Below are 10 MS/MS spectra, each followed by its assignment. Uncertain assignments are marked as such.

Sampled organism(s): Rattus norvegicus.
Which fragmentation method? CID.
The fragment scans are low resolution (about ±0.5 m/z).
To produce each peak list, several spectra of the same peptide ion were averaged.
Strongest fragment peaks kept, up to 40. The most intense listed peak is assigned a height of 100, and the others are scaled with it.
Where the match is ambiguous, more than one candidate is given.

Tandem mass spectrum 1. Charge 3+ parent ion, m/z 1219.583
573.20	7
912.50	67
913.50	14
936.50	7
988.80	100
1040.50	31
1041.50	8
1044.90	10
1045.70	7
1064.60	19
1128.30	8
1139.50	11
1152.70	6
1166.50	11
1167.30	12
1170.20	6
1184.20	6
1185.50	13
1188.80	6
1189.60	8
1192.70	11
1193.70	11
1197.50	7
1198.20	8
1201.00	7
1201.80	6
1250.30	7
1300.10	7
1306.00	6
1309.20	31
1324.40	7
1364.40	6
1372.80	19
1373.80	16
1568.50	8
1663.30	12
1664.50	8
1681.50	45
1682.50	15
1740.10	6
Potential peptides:
* NTDDDDDDFGTIDELPPDSLITLVQPELPTLSR (low)
Assigned peaks:
- y5, 573.20
- y8, 912.50
- y8 iso1, 913.50
- y18++, 988.80
- y9, 1040.50
- y9 iso1, 1041.50
- y19++, 1044.90
- y10, 1139.50
- b21++, 1152.70
- y21++, 1167.30
- b24-H2O++, 1300.10
- b24++, 1309.20
- b12, 1324.40
- b25++, 1372.80
- b14, 1568.50
- b15, 1681.50
- b15 iso1, 1682.50

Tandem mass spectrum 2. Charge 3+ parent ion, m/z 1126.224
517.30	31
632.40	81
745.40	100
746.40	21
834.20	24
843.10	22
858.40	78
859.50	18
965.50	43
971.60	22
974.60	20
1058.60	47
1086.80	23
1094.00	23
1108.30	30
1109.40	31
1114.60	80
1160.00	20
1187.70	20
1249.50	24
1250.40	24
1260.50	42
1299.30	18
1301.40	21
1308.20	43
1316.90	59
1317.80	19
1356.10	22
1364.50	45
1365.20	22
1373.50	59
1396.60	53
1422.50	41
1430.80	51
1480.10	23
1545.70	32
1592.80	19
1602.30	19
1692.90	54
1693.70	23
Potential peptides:
* QKDVDKEFYLFATVFDENESLLLDDNIR (high)
Organism: Rattus norvegicus
Order not fixed by the main ion series: Q1-D5, K6-V14, D16-E17, D25-R28
Assigned peaks:
- y4, 517.30
- y5, 632.40
- y6, 745.40
- y6 iso1, 746.40
- b14-H2O++, 834.20
- b14++, 843.10
- y7, 858.40
- y7 iso1, 859.50
- y8, 971.60
- y9, 1058.60
- b18-H2O++, 1086.80
- b19++, 1160.00
- y10, 1187.70
- b10-NH3, 1249.50
- b21++, 1260.50
- y11, 1301.40
- b22++, 1316.90
- b23++, 1373.50
- y23++, 1396.60
- y12 or b24++, 1430.80
- y13, 1545.70
- b27-H2O++, 1592.80
- y14, 1692.90

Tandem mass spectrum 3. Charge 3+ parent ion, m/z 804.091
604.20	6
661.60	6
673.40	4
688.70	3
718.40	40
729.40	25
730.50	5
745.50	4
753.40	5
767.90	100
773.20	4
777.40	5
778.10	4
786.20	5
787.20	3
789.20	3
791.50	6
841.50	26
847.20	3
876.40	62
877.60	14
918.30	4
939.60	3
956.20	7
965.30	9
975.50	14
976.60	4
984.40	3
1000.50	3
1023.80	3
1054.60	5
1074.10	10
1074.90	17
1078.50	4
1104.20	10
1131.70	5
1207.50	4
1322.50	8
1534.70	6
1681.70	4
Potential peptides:
* Q[Gln->pyro-Glu]GIFSVTC[Carbamidomethyl]PHPDIFLVARIEK (high)
Order not fixed by the main ion series: Q1-C8, P9-P11, F14-K21
Assigned peaks:
- b11++, 604.20
- b13++, 718.40
- y13++, 767.90
- b8, 876.40
- b8 iso1, 877.60
- y8, 975.50
- y8 iso1, 976.60
- b11, 1207.50
- b12, 1322.50
- y13, 1534.70

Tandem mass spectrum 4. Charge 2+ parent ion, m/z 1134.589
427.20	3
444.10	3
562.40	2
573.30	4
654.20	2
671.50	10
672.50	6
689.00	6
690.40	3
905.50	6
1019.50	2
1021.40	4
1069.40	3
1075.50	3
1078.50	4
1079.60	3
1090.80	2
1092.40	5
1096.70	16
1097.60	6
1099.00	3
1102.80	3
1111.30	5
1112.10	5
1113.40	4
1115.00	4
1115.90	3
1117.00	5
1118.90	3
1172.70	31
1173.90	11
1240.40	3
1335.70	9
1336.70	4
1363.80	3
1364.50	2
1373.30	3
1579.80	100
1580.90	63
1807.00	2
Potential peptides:
* VQSFGGIPFYPGITLETWQK (high)
Organism: Rattus norvegicus
Order not fixed by the main ion series: V1-F4, G5-I7, P8-F9, G12-I13, T14-E16, T17-K20
Assigned peaks:
- y4, 562.40
- b7-H2O, 671.50
- b7-H2O iso1, 672.50
- y9, 1075.50
- b10-H2O, 1078.50
- b10, 1096.70
- b10 iso1, 1097.60
- y10, 1172.70
- y11, 1335.70
- y11 iso1, 1336.70
- b13, 1363.80
- y13, 1579.80
- y13 iso1, 1580.90
- y16, 1807.00

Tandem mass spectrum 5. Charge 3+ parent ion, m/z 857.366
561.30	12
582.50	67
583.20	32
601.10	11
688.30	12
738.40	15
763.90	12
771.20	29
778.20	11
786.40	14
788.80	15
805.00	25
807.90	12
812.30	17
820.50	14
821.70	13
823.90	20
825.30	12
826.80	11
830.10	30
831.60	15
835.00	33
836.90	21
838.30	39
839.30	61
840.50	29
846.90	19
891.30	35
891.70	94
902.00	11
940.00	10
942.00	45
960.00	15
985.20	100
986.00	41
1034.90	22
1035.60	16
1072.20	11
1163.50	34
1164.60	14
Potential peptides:
* Q[Gln->pyro-Glu]SESSVSTPSASFEPDIC[Carbamidomethyl]ESAESR (high)
Organism: Rattus norvegicus
Order not fixed by the main ion series: Q1-S5, P9-A11, S12-E14, P15-I17, C18-R24
Assigned peaks:
- y10++, 582.50
- b6-H2O, 583.20
- b6, 601.10
- b7, 688.30
- y13++, 763.90
- y7, 838.30
- y16++, 891.70
- y17++, 942.00
- y18++, 985.20
- y19++, 1034.90
- y10, 1163.50
- y10 iso1, 1164.60

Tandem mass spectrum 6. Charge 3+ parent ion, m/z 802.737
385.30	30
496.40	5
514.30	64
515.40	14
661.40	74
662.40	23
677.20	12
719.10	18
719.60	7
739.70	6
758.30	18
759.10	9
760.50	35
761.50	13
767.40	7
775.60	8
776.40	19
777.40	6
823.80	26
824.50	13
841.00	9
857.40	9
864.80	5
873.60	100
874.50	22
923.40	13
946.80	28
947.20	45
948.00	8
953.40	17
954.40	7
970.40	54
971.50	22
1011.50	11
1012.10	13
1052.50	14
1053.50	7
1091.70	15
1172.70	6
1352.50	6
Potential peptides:
* WLQGNEELPSESYLVFEPLR (high)
Order not fixed by the main ion series: W1-E7, P9-Y13, P18-R20
Assigned peaks:
- y3, 385.30
- y4-H2O, 496.40
- y4, 514.30
- y4 iso1, 515.40
- y5, 661.40
- y5 iso1, 662.40
- y12++, 719.10
- b13-H2O++, 758.30
- y6, 760.50
- y6 iso1, 761.50
- b13++, 767.40
- y13++, 775.60
- b14++, 823.80
- b7, 857.40
- y7, 873.60
- y7 iso1, 874.50
- b16++, 947.20
- b8, 970.40
- b8 iso1, 971.50
- b17++, 1011.50

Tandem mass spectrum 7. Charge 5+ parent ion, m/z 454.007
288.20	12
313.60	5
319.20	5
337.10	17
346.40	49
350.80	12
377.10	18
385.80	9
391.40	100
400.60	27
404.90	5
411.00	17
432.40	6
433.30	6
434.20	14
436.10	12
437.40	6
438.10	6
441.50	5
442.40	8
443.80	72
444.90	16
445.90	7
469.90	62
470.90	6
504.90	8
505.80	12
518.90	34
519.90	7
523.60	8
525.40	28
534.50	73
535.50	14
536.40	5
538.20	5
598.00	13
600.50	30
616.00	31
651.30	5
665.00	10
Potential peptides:
* SQHERDPWYEWDHPDLR (high)
Order not fixed by the main ion series: S1-W8, W11-D15, L16-R17
Assigned peaks:
- y2, 288.20
- b8+++, 346.40
- b6++ or y6++, 377.10
- y9+++, 411.00
- b10+++, 443.80
- y7++, 469.90
- b8++, 518.90
- y8++, 534.50
- b9++, 600.50
- y9++, 616.00
- b10++, 665.00

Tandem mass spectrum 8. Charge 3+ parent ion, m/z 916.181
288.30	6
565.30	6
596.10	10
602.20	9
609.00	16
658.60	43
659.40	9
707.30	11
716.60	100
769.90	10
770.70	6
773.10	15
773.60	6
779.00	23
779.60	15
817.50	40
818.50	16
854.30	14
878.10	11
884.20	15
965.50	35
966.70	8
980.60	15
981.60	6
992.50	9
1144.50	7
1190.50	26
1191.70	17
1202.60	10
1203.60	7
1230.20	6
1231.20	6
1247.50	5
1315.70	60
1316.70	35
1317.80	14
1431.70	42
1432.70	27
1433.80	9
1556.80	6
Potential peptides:
* VSPAPRPSSLPILPSGPIYPGLFDIR (high)
Organism: Rattus norvegicus
Order not fixed by the main ion series: V1-S2, P3-L10, P11-I12, P14-S15, P17-I18, P20-D24, I25-R26
Assigned peaks:
- y2, 288.30
- y10++, 596.10
- b12++, 602.20
- b13++, 658.60
- b14++ or y13-H2O++, 707.30
- y13++, 716.60
- b16-H2O++, 769.90
- y14++, 773.10
- b16++, 779.00
- y7, 817.50
- y7 iso1, 818.50
- y24+++, 854.30
- y16++, 878.10
- b18++, 884.20
- b19++, 965.50
- y8, 980.60
- y8 iso1, 981.60
- b10, 992.50
- y10, 1190.50
- y10 iso1, 1191.70
- b12, 1202.60
- b12 iso1, 1203.60
- b24++, 1230.20
- y11, 1247.50
- b13, 1315.70
- b13 iso1, 1316.70
- y13, 1431.70
- y13 iso1, 1432.70
- b16, 1556.80

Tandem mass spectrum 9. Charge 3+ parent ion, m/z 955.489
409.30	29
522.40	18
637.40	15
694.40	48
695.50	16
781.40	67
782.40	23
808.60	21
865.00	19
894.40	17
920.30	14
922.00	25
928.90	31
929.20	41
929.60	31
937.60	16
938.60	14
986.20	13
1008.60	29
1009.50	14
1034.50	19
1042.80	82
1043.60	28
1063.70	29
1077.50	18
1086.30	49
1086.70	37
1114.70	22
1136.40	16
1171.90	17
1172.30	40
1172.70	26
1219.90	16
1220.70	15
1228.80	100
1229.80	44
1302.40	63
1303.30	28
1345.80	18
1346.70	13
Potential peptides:
* REEAIQQVADALQYLQNISGDIFSR (very high)
Organism: Rattus norvegicus
Order not fixed by the main ion series: R1-Y14, S24-R25
Assigned peaks:
- y3, 409.30
- y4, 522.40
- y5, 637.40
- y6, 694.40
- y6 iso1, 695.50
- y7, 781.40
- y7 iso1, 782.40
- b14++, 808.60
- b15++, 865.00
- y8, 894.40
- b16-H2O++ or y16++, 920.30
- b16++, 929.20
- b8-NH3, 937.60
- b17++, 986.20
- y9, 1008.60
- y9 iso1, 1009.50
- b18++, 1042.80
- b19++, 1086.30
- b20++, 1114.70
- b21++, 1172.30
- b22-H2O++, 1219.90
- b22++, 1228.80
- b23++, 1302.40
- b24++ or y24-H2O++, 1345.80

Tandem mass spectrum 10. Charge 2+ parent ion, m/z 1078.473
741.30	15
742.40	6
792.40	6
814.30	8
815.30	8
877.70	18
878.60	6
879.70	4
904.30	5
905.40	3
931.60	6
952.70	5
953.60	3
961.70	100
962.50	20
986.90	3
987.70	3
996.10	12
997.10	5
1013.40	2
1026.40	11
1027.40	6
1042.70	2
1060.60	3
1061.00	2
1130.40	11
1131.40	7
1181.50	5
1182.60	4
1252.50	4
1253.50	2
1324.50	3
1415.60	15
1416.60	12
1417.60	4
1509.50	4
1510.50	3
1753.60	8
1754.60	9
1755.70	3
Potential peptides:
* YAPAPFGQGHPEYPFSDEF (very high)
Order not fixed by the main ion series: Y1-A2, P3-A4, P5-F6, G7-Q8, G9-H10, P11-E12, P14-E18
Assigned peaks:
- y6, 741.30
- y6 iso1, 742.40
- b8-H2O, 814.30
- y15++, 877.70
- y7, 904.30
- y7 iso1, 905.40
- y17++, 961.70
- b18++, 996.10
- b10, 1026.40
- b10 iso1, 1027.40
- y9, 1130.40
- y9 iso1, 1131.40
- b12, 1252.50
- b12 iso1, 1253.50
- y11, 1324.50
- b13, 1415.60
- b13 iso1, 1416.60
- y13, 1509.50
- y13 iso1, 1510.50
- y15, 1753.60
- y15 iso1, 1754.60